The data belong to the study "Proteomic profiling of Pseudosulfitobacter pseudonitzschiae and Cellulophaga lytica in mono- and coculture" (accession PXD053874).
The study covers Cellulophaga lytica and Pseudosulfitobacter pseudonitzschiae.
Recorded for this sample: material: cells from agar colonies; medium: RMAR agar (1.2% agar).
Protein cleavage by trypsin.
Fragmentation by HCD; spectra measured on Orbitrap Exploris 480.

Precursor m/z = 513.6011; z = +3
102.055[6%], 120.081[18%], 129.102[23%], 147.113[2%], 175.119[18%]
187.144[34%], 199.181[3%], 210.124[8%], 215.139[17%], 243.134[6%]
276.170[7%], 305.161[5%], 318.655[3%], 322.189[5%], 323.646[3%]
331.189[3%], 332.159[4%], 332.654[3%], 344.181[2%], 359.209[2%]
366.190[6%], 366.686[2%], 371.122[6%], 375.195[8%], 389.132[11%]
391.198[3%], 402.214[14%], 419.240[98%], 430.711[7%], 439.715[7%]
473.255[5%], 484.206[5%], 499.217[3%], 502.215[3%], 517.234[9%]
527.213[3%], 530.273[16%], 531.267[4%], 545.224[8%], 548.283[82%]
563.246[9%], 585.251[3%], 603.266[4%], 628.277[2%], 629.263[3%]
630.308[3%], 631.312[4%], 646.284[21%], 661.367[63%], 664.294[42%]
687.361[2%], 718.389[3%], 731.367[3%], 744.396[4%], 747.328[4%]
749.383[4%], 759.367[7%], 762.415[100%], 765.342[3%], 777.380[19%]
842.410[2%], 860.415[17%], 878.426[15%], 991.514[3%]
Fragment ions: 175.119: y1+ +R; 322.189: y2+ +F; 419.240: y3+ +P; 210.124: y3++; 548.283: y4+ +E; 661.367: y5+ +I; 331.189: y5++; 762.415: y6+ +T; 276.170: b2+ +FK; 391.198: b3+ +D; 563.246: b5+ +GD; 664.294: b6+ +T; 332.654: b6++; 777.380: b7+ +I; 878.426: b8+ +T; 439.715: b8++; 991.514: b9+ +I; 305.161: y2-NH3+; 402.214: y3-NH3+; 530.273: y4-H2O+; 687.361: y12-H2O++; 646.284: b6-H2O+; 323.646: b6-H2O++; 759.367: b7-H2O+; 860.415: b8-H2O+; 430.711: b8-H2O++; 749.383: a7+; 187.144: internal-TI-CO; 215.139: internal-TI; 243.134: internal-IE; 344.181: internal-TIE; 389.132: internal-DGDT; 102.055: imm. E; 120.081: imm. F
Assignment: FKDGDTITIEPFR - 98%
Modifications: none | Formula: C70H107N17O22 | Theoretical neutral mass: 1537.7777 Da | Error: +2.5 ppm | Intensity explained: 83% | Backbone bonds with an ion: 10 of 12 | From protein: Ferredoxin (Celly_1408, F0RHX1) | Position in protein: 91-103 | Measured neutral mass: 1537.781 Da | Residues the ladder does not order: F1-K2, G4-D5